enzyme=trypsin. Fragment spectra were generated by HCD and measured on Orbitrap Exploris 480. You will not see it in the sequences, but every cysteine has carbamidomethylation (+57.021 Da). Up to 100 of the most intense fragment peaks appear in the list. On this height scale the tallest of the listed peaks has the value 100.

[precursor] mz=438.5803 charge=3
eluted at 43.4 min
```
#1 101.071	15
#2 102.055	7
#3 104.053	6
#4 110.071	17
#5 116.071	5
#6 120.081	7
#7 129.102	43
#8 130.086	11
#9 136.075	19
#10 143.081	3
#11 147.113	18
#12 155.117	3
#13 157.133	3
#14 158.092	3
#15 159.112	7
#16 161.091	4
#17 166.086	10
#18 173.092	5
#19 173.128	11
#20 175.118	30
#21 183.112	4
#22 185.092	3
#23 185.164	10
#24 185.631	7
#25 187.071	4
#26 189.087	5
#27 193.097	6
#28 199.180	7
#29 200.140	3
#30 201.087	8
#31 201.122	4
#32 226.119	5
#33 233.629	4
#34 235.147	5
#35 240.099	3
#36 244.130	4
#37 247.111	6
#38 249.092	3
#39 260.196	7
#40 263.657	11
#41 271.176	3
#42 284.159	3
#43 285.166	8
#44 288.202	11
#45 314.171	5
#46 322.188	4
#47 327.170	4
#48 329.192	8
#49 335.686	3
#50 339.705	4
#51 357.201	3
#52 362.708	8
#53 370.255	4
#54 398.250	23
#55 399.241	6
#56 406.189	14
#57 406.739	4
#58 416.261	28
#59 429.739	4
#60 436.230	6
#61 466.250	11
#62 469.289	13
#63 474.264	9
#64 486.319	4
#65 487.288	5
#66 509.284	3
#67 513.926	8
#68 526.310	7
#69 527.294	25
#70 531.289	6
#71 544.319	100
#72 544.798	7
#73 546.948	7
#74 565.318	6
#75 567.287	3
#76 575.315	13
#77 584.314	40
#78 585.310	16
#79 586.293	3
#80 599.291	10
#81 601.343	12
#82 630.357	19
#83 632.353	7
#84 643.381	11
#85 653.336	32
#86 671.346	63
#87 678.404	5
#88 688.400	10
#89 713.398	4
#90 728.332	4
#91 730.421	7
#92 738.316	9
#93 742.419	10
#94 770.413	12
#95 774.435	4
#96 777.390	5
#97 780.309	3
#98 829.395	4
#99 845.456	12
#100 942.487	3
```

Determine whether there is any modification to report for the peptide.
No reportable modification.

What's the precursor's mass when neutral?
Applying (m/z − 1.00728) × 3 yields 1312.719 Da.

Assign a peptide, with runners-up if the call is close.
RQIADSVQQLR
Assignment confidence: near certain, 99%

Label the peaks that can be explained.
y1 at 175.12, y2 at 288.20, y3 at 416.26, y4 at 544.32, y5 at 643.38, y6 at 730.42, b2 at 285.17, b3 at 398.25, b4 at 469.29, b4(2+) at 235.15, b5 at 584.31, b6 at 671.35, b7 at 770.41, y1-17 at 158.09, y2-17 at 271.18, y4-18 at 526.31, y4-17 at 527.29, y6-17 at 713.40, y6-17(2+) at 357.20, b5-17 at 567.29, b6-18 at 653.34, b6-18(2+) at 327.17, a3 at 370.26, a7 at 742.42, AD internal at 187.07, immonium Q at 101.07

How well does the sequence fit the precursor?
The m/z should be 438.5810 in theory, so the error is -1.6 ppm.